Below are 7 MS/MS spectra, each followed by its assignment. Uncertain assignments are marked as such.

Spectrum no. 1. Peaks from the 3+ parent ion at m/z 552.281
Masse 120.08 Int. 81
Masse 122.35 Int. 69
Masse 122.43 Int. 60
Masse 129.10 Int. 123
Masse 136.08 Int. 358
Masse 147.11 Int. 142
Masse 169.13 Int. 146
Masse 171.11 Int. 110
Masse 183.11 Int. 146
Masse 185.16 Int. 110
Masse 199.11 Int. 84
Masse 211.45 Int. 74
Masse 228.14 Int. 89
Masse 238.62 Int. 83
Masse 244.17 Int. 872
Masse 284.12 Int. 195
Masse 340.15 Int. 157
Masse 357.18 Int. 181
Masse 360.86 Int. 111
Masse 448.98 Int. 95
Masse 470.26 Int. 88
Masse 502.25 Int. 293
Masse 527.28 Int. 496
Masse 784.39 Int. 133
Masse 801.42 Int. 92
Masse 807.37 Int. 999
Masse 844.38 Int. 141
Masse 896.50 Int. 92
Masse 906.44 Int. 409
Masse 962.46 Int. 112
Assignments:
y1	147.11
y2	244.17
y5	527.28
y7	784.39
b2	228.14
b3	357.18
b4	470.26
y1-H2O	129.10
b3-NH3	340.15
internal PAD	284.12
Leading candidate: INELAAATSQEPADPK
Confidence: 90%

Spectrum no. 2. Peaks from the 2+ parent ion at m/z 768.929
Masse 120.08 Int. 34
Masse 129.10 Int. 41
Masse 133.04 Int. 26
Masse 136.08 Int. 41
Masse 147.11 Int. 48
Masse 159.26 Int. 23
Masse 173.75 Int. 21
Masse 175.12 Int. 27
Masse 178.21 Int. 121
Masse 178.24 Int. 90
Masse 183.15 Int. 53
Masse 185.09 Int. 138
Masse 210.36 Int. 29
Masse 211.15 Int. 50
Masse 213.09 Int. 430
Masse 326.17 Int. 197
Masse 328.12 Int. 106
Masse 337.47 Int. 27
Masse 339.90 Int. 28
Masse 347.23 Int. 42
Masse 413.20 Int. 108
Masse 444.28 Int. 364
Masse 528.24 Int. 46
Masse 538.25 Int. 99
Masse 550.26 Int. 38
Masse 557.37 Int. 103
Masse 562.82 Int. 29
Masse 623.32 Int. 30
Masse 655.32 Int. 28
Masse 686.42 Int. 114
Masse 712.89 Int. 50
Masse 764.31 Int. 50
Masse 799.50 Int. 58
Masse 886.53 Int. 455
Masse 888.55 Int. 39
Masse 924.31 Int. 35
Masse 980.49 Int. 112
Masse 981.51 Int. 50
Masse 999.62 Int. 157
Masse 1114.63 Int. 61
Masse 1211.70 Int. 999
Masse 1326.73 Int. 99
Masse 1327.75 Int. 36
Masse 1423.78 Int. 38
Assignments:
y1	147.11
y3	347.23
y4	444.28
y5	557.37
y6	686.42
y7	799.50
y8	886.53
y9	999.62
y10	1114.63
y11	1211.70
y12	1326.73
y13	1423.78
b2	211.15
b3	326.17
b5	538.25
b9	980.49
y1-H2O	129.10
a2	183.15
internal PS	185.09
internal PD	213.09
internal DPD	328.12
internal PDIS	413.20
Leading candidate: IPDPDISIELPSLK
Confidence: 99%

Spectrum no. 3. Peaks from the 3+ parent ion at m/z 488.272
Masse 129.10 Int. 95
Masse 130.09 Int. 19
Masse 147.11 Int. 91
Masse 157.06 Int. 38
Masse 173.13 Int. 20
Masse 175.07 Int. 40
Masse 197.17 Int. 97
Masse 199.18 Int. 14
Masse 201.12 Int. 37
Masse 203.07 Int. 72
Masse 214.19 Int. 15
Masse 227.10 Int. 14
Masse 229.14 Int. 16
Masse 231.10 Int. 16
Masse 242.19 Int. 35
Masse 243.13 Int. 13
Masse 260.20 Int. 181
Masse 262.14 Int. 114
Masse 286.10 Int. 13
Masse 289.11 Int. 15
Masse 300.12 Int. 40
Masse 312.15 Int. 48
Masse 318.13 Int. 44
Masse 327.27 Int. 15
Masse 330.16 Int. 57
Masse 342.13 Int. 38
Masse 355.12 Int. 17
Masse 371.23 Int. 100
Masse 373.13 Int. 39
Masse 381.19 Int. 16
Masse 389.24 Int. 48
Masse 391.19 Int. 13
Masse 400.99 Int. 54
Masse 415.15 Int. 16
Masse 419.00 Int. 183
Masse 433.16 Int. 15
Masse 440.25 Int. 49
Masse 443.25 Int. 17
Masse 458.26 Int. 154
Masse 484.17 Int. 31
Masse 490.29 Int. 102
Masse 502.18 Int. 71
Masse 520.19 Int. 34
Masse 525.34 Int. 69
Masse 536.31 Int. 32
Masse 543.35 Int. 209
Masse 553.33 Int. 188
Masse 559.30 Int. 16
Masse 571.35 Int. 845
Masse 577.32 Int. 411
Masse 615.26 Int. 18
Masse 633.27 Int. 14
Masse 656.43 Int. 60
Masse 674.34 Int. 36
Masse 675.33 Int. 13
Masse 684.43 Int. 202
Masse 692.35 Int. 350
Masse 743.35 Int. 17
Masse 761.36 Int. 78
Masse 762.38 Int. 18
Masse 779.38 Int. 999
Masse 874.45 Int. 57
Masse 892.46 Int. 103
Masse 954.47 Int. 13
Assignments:
y1	147.11
y2	260.20
y3	389.24
y4	490.29
y5	577.32
y6	692.35
y7	779.38
y8	892.46
b2	242.19
b3	371.23
b4	458.26
b5	571.35
b6	684.43
y1-H2O	129.10
y1-NH3	130.09
y5-H2O	559.30
y6-H2O	674.34
y6-NH3	675.33
y7-H2O	761.36
y7-H2O^2	381.19
y8-H2O	874.45
b4-H2O	440.25
b5-H2O	553.33
a2	214.19
a5	543.35
internal SL-CO	173.13
internal SD-CO	175.07
internal SL	201.12
internal SD	203.07
internal TE	231.10
internal IE	243.13
internal STE-H2O	300.12
internal IES-H2O	312.15
internal STE	318.13
internal IES	330.16
internal DSTE	433.16
Leading candidate: KIESLLSDSTELK
Confidence: 99%

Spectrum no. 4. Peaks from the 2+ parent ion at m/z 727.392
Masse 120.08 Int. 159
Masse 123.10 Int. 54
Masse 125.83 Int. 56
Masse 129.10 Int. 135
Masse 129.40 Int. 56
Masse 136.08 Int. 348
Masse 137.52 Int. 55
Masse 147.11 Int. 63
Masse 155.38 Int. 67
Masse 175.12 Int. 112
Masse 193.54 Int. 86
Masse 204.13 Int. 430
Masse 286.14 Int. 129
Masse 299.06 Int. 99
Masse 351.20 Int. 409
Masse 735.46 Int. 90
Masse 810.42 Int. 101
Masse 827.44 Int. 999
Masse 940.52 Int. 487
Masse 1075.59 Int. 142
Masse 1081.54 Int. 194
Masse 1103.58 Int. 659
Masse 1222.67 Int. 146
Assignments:
y1	147.11
y2	204.13
y3	351.20
b7	827.44
b8	940.52
b9	1103.58
y1-H2O	129.10
a9	1075.59
F immonium	120.08
Y immonium	136.08
Leading candidate: IRNTLNDIYFGK
Confidence: 90%

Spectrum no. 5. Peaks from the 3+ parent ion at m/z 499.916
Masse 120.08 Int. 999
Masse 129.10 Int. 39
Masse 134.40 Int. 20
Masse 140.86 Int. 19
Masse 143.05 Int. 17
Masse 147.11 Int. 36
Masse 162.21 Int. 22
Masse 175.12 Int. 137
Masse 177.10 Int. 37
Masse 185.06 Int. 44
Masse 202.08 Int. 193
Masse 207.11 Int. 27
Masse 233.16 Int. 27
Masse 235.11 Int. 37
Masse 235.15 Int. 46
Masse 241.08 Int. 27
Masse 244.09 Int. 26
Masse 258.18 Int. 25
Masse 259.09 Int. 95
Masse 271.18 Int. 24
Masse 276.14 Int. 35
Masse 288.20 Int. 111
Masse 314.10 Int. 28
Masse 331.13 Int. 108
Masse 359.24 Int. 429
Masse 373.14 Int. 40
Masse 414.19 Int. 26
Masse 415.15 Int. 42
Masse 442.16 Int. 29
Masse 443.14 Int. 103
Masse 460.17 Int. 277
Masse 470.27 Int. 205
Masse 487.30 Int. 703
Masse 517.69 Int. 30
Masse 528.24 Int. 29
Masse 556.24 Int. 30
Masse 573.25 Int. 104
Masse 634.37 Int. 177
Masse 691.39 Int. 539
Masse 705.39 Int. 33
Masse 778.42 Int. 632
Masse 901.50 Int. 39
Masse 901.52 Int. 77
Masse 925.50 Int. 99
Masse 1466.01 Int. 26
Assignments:
y1	175.12
y2	288.20
y3	359.24
y4	487.30
y5	634.37
y6	691.39
y7	778.42
y8	925.50
b2	202.08
b3	331.13
b4	460.17
b5	573.25
y2-NH3	271.18
y4-NH3	470.27
b2-NH3	185.06
b3-NH3	314.10
b4-H2O	442.16
b4-NH3	443.14
internal FS-CO	207.11
internal FS	235.11
internal EE-H2O	241.08
internal NE	244.09
internal EE	259.09
internal FQ	276.14
internal NEE	373.14
F immonium	120.08
Leading candidate: SNEEIFSGFQALR
Confidence: 99%

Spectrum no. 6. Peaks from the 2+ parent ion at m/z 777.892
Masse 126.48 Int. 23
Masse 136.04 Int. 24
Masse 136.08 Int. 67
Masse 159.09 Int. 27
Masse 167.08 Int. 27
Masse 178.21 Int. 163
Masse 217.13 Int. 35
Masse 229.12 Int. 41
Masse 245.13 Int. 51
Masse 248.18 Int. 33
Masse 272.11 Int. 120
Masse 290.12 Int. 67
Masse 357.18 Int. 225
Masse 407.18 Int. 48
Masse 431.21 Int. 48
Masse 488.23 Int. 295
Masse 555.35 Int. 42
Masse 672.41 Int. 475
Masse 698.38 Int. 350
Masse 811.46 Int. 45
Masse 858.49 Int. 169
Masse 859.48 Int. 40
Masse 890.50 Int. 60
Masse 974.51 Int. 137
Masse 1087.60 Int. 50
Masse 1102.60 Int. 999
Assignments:
y6	672.41
y7	858.49
y9	1102.60
b3	290.12
b3-H2O	272.11
internal PF-CO	217.13
internal PF	245.13
internal PFW	431.21
Y immonium	136.08
W immonium	159.09
Leading candidate: MGTYPFWPSIVTR
Confidence: 90%

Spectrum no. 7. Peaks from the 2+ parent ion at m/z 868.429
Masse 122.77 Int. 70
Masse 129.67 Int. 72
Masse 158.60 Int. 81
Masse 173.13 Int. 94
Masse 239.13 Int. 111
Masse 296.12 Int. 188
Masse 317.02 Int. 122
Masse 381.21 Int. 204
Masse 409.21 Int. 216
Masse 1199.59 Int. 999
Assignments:
y11	1199.59
b3	296.12
b4	409.21
a4	381.21
Leading candidate: [Gln->pyro-Glu]-QPSLQPSATTHESIEK
Confidence: 60%

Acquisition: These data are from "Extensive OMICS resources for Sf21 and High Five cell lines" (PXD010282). The study covers Spodoptera frugiperda and Trichoplusia ni. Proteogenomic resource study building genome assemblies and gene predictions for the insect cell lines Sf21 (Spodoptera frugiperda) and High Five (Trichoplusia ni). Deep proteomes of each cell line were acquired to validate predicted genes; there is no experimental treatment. Proteins were cut into peptides with trypsin. Processing: isotope clusters collapsed and converted to charge 1; other peaks left as measured.